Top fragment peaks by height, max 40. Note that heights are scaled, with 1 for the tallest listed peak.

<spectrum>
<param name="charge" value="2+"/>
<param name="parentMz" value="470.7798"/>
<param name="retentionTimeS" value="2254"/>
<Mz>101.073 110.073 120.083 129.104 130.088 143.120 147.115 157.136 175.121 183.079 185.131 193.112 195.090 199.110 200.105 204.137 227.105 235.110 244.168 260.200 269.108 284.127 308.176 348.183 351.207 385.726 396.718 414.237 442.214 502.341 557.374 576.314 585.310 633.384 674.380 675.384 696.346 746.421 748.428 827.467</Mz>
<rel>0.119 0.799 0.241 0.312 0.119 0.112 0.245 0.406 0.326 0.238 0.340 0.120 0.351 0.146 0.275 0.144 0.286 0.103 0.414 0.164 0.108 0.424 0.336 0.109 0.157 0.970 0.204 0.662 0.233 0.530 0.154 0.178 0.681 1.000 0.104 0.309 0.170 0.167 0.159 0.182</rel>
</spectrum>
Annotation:
y1 175.12
y4 502.34
y5 633.38
y6++ 385.73
y7 827.47
y7++ 414.24
b3 308.18
b7-H2O 748.43
a2 143.12
internal GH 195.09
internal HM 269.11
imm. H 110.07
Peptide candidates:
* IGHMTLIR | 99%
Modifications: none | Chemical formula: C41H73N13O10S | Monoisotopic mass: 939.5324 Da | Precursor mass error: +13.4 ppm | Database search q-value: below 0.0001 | Neutral mass: 939.545 Da

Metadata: Experimental condition: material: bacterial cells; medium: meat simulation medium; time: exponential growth phase. Peptides were generated by digestion with trypsin. Setup: Q Exactive HF-X, HCD.